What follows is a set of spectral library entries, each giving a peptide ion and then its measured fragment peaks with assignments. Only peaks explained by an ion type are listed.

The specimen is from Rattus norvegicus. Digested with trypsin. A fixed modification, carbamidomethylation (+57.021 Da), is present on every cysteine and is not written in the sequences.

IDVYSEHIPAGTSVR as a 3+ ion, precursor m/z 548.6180
101.071	15	int. AG-CO
102.055	8	imm(E)
110.072	84	imm(H)
129.066	5	int. AG
136.076	31	imm(Y)
141.102	6	int. PA-CO
158.092	6	y1-NH3
169.097	4	int. PA
175.119	38	y1
187.108	11	int. SV
201.123	20	a2
215.102	4	int. DV
217.082	4	int. SE
223.155	21	int. HI-CO
229.118	25	b2
251.150	16	int. HI
267.109	8	int. EH
336.131	5	int. SEH-H2O
344.193	6	y7(2+)
354.141	16	int. SEH
362.182	5	int. EHI-H2O
380.193	5	int. EHI
517.204	7	int. YSEH
519.288	6	y5
590.326	9	y6
669.369	5	y7-H2O
670.352	6	y7-NH3
687.378	100	y7
800.462	15	y8
937.523	6	y9
Estimated probability: 99%

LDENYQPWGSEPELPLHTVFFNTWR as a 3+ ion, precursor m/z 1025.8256
101.071	20	imm(Q)
102.055	26	imm(E)
110.072	46	imm(H)
120.081	37	imm(F)
136.076	83	imm(Y)
159.092	36	imm(W)
175.119	30	y1
199.108	22	int. EP-CO
201.123	26	a2
226.082	18	int. EN-H2O
227.102	47	int. EP
229.118	43	b2
244.092	22	int. EN
245.077	39	int. DE
250.118	23	int. NY-CO
256.144	47	int. PW-CO
278.114	26	int. NY
284.139	46	int. PW
292.129	18	int. YQ
340.186	32	int. PEL
341.161	25	int. PWG
359.120	45	int. DEN
428.192	15	int. PWGS
472.203	19	b4
522.183	15	int. DENY
557.235	33	int. PWGSE
576.288	18	y4
604.303	13	y9(2+)
635.265	27	b5
709.370	20	y11(2+)
746.298	13	b6-NH3
870.426	33	y6
878.960	18	y14(2+)
879.463	27	y14(2+) isotope
969.495	32	y7
1070.542	44	y8
1157.077	21	y19(2+)
1157.581	34	y19(2+) isotope
1207.602	30	y9
1417.738	100	y11
1756.930	30	y14
Estimated probability: 99%

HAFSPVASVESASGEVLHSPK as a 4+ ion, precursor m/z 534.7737
102.055	36	imm(E)
110.072	100	imm(H)
120.081	49	imm(F)
129.102	53	y1-H2O
130.086	17	y1-NH3
131.082	13	int. AS-CO
147.113	20	y1
159.076	11	int. AS
159.113	25	int. SV-CO
181.108	9	a2
185.092	6	int. SP
187.108	9	int. SV
201.123	11	int. VE-CO
209.103	29	b2
225.098	11	int. HS
226.119	9	y4-NH3(2+)
229.118	7	int. VE
240.134	14	int. VAS-H2O
244.166	12	y2
251.150	7	int. LH
258.145	9	int. VAS
270.632	8	b5(2+)
316.150	5	int. SVE
331.197	12	y3
338.161	9	b3-H2O
356.171	6	b3
425.193	25	b4-H2O
443.204	39	b4
450.246	6	y4-H2O
468.257	8	y4
477.257	5	y9(2+)
581.339	5	y5
639.326	11	b6
866.472	6	y8
953.504	8	y9
Estimated probability: 99%